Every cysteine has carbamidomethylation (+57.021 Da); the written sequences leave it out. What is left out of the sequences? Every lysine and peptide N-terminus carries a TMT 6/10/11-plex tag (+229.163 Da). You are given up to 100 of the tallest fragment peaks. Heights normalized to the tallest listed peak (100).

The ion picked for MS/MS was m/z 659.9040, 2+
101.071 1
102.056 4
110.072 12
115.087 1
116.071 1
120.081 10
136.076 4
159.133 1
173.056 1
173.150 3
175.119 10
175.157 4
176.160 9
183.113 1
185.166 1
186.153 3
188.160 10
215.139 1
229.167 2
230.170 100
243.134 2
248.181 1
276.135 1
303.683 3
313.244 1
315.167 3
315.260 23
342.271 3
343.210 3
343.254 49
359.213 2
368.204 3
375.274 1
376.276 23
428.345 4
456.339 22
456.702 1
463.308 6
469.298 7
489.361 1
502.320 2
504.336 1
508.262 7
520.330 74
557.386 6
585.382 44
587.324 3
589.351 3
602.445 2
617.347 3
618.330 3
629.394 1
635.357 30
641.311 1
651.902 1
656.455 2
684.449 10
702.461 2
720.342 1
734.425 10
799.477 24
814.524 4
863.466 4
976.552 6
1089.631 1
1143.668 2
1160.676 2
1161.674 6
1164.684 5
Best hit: LLEVN(deam)GSK (near certain)
Modifications: deamidation on N5 | Formula: C53[13C]8H105N11[15N]2O18 | Mass error: +1.9 ppm | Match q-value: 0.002 | Species: Mus musculus
Fragment matches:
ion	m/z
y1	376.276
y2	463.308
y3	520.330
y4	635.357
y5	734.425
y6	863.466
y7	976.552
b1	343.254
b2	456.339
b3	585.382
b4	684.449
b5	799.477
y3-H2O	502.320
y4-H2O	617.347
y4-NH3	618.330
a1	315.260
a2	428.345
a3	557.386
a4	656.455
internal N(deam)G	173.056
internal LE-CO	215.139
internal LE	243.134
imm(E)	102.056
cleaved tag	230.170

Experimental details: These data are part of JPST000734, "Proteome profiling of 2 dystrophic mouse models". Taxonomy: Mus musculus. Sample conditions: strain: C57BL/6 background; material: tibialis anterior muscle; health: mixed: healthy and Duchenne muscular dystrophy models; time: 80 weeks of age; multiplexed genotypes: wild type, mdx, mdx52 (3 mice each); fraction: IEF fraction 28. The proteins were cleaved with trypsin. MS2 spectra: HCD, acquired on Q Exactive.